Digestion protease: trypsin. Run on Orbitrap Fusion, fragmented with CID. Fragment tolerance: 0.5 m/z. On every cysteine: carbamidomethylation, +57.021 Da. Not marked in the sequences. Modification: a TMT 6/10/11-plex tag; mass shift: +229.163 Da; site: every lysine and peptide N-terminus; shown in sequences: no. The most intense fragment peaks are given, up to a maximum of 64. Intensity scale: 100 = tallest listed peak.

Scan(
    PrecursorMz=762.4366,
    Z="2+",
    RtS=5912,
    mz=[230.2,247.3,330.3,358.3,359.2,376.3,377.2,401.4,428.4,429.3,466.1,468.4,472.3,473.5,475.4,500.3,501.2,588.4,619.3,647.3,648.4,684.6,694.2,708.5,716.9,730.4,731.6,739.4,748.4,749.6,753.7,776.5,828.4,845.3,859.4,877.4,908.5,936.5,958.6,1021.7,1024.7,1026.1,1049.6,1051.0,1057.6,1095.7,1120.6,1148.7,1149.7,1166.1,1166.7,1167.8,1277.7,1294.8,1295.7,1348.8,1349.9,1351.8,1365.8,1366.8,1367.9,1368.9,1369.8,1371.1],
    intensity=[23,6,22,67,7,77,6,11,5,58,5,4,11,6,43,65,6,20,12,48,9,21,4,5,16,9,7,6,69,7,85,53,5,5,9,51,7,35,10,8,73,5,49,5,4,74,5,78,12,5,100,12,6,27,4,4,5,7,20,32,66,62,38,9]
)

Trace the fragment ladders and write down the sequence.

For the precursor at m/z 762.4366 in charge state 2+, the neutral mass is 1522.859 Da.

With water plus a proton (19.018) as the starting point, the y ladder from the C-terminus reads:
y1 376.3: +357.3 = K(+229.16)
y2 475.4: +99.1 = V
y3 588.4: +113.0 = L/I
y4 748.4: +160.0 = C(+57.02)
y5 877.4: +129.0 = E
y6 1024.7: +147.3 = F
y7 1095.7: +71.0 = A
y8 1166.7: +71.0 = A
What remains between the final y ion and the whole peptide (MH+)? 357.2 = Q with the terminal +229.16

b ions read from the N-terminal end; the starting point is a proton (1.007):
b1 358.3: +357.3 = Q with the terminal +229.16
b2 429.3: +71.0 = A
b3 500.3: +71.0 = A
b4 647.3: +147.0 = F
b5 776.5: +129.2 = E
b6 936.5: +160.0 = C(+57.02)
b7 1049.6: +113.1 = L/I
b8 1148.7: +99.1 = V
What is left from the last b ion to MH+ less water: 357.2 = K(+229.16)

Match = QAAFECLVK, mass (calc.) = 1522.858 Da. The mass differences alone cannot distinguish L from I.

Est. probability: 0.99
Peak identities: 330.3: a1, 358.3: b1, 376.3: y1, 377.2: y1 M+1, 401.4: a2, 429.3: b2, 472.3: a3, 475.4: y2, 500.3: b3, 501.2: b3 M+1, 588.4: y3, 647.3: b4, 648.4: b4 M+1, 748.4: y4, 749.6: y4 M+1, 753.7: precursor-H2O++, 776.5: b5, 877.4: y5, 908.5: a6, 936.5: b6, 1024.7: y6, 1049.6: b7, 1095.7: y7, 1120.6: a8, 1148.7: b8, 1149.7: b8 M+1, 1166.7: y8, 1167.8: y8 M+1